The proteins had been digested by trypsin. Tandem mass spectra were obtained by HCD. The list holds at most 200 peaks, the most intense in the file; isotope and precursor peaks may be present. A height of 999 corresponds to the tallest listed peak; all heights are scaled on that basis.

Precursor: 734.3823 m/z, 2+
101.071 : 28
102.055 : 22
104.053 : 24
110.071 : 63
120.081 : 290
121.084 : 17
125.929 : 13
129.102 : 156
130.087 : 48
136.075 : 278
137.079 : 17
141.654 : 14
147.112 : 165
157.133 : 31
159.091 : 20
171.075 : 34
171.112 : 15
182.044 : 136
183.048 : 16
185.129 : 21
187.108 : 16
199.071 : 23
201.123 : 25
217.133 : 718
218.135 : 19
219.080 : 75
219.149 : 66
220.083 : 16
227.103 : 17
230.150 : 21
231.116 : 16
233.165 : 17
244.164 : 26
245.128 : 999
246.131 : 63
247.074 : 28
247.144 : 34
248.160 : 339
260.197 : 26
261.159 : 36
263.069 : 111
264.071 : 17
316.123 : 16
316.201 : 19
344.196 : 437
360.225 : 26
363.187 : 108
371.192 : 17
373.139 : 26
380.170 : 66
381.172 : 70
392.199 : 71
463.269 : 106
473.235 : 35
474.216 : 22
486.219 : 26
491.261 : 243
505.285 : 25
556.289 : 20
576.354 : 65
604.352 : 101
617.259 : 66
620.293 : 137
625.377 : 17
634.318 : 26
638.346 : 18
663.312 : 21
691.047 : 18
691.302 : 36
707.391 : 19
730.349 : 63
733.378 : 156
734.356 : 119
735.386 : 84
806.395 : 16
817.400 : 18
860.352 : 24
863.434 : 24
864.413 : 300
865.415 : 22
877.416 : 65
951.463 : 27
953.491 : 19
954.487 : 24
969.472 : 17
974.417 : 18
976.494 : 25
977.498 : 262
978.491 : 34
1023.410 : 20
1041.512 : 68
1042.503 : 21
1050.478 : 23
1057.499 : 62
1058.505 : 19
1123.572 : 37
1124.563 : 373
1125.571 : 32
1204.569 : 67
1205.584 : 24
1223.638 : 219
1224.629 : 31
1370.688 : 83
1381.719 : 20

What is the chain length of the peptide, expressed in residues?
12 amino acid residues.

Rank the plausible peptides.
PFVFLMIEQN[Deamidated]TK
How sure: 99%
Alternative assignments: n/a

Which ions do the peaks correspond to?
245.128 b2, 217.133 a2, 344.196 b3, 1124.563 y9, 248.160 y2, 864.413 y7, 120.081 Imm-F, 491.261 b4, 1223.638 y10, 147.112 y1, 129.102 y1-H2O, 620.293 y5, 363.187 y3, 463.269 a4, 604.352 b5, 1370.688 y11, 392.199 internal FLM, 219.149 internal FV-CO, 576.354 a5, 246.131 b2 M+1, 130.087 y1-NH3, 261.159 internal FL, 473.235 y4-H2O, 247.144 internal FV, 1125.571 y9 M+1, 101.071 Imm-Q, 360.225 internal VFL, 486.219 internal IEQN[Deamidated], 505.285 internal FLMI, 104.053 Imm-M, 474.216 y4-NH3, 102.055 Imm-E, 865.415 y7 M+1, 230.150 y2-H2O, 316.201 a3, 218.135 a2 M+1, 121.084 Imm-F M+1, 233.165 internal FL-CO, 371.192 internal IEQ

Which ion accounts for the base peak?
Ion: b2. m/z: 245.128. Corresponds to the first 2 residues (PF), charge 1+.

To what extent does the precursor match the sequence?
A theoretical m/z of 734.3812 puts the error at +1.4 ppm.

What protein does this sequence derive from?
Alpha-1-antitrypsin (SERPINA1, P01009), residues 393 to 404.